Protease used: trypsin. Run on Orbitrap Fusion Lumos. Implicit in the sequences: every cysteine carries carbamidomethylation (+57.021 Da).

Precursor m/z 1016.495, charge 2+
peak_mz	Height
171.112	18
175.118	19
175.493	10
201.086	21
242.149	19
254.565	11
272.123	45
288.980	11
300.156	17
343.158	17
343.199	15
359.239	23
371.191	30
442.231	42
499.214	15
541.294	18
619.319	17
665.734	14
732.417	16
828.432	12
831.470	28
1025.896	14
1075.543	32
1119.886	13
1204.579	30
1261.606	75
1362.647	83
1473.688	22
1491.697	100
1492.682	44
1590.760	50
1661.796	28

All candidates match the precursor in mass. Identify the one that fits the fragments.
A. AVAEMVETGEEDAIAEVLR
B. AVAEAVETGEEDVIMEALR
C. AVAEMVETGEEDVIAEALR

Result: B, AVAEAVETGEEDVIMEALR.

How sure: 99%
Labelled peaks: 1491.70 -> y13; 1362.65 -> y12; 1261.61 -> y11; 1590.76 -> y14; 272.12 -> int. AEA; 442.23 -> b5; 1075.54 -> y9; 1204.58 -> y10; 371.19 -> b4; 1661.80 -> y15; 831.47 -> y7; 359.24 -> y3; 1473.69 -> y13-H2O; 201.09 -> int. AE; 242.15 -> b3; 175.12 -> y1; 171.11 -> b2; 541.29 -> b6; 300.16 -> int. VAE; 619.32 -> y5